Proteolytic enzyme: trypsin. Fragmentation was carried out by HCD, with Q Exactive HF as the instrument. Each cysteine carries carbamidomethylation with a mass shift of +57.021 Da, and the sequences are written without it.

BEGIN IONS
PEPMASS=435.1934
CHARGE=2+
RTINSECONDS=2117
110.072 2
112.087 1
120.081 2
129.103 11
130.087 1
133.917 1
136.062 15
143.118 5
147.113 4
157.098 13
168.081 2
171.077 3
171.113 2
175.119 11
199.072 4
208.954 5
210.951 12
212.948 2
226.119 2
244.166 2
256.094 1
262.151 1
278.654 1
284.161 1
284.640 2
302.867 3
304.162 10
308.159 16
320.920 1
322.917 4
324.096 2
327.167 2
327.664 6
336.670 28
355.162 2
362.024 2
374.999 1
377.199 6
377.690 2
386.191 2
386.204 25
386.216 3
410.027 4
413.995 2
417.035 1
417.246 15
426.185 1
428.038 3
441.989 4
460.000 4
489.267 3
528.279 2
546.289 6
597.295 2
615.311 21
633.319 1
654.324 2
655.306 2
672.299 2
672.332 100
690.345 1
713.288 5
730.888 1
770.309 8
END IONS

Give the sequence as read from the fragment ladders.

With m/z 435.1934 and charge 2+, the precursor has a neutral mass of 868.372 Da.

y ions, from the C-terminus, starting at water plus a proton (19.018):
y1 175.119: +156.101 = R
y2 304.162: +129.043 = E
y3 417.246: +113.084 = L/I
y4 546.289: +129.043 = E
y5 713.288: +166.999 = S(+79.97)
y6 770.309: +57.021 = G
From: last y ion; to: whole peptide (MH+); difference: 99.07 = V

b series (read from the N-terminus; start 1.007, a proton):
b? 157.098: +156.091 = possibly R, or G + V (order not shown)
b? 324.096: +166.998 = S(+79.97)

Peptide matched to the spectrum: VGS[Phospho]EIER, computed mass 868.369 Da. Caveat: nothing in these steps tells L from I.

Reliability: 0.99
Assigned peaks:
- imm R-NH3, 112.09
- a2, 129.10
- b2, 157.10
- y1, 175.12
- b3-H3PO4, 226.12
- y2, 304.16
- y5-H3PO4^2+, 308.16
- b3, 324.10
- y6-H3PO4^2+, 336.67
- b4-H3PO4, 355.16
- precursor-H3PO4^2+, 386.20
- y3, 417.25
- precursor-H2O^2+, 426.19
- y4-H2O, 528.28
- y4, 546.29
- b6-H3PO4, 597.30
- y5-H3PO4, 615.31
- y6-H3PO4, 672.33
- y5, 713.29
- y6, 770.31